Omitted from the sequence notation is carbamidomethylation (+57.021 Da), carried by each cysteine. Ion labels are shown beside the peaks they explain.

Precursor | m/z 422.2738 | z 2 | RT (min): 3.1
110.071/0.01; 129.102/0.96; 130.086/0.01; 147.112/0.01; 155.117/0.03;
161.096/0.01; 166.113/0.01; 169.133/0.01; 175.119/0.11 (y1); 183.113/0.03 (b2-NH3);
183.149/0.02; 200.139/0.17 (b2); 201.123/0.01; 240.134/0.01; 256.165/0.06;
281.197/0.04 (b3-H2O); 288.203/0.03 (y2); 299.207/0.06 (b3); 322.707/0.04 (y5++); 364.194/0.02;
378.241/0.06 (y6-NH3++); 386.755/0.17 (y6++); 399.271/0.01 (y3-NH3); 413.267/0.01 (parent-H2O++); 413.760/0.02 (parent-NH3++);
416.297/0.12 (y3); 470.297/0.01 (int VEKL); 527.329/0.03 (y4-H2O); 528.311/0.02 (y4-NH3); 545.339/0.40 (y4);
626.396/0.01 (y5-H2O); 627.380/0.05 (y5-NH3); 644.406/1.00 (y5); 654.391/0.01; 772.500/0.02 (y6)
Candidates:
* AKVEKLR (0.90)
* AKVEIRK (0.05)
The evidence is split between these peptides.
Modified residues: none
Chemical formula: C37H70N12O10
Error: -0.9 ppm
Bonds covered: 6 of 6
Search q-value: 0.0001
Stretches of unproven order: none

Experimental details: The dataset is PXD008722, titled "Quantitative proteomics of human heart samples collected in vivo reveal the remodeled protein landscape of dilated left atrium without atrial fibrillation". Sample from Homo sapiens. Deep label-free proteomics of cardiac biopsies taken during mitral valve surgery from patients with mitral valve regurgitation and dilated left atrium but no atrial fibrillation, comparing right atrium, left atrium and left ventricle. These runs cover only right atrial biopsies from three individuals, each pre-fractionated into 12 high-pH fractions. Recorded for this sample: material: right atrium biopsy; clinical group: mitral valve regurgitation; fraction: 3. For digestion, trypsin was used. MS instrument: Q Exactive | fragmentation: HCD.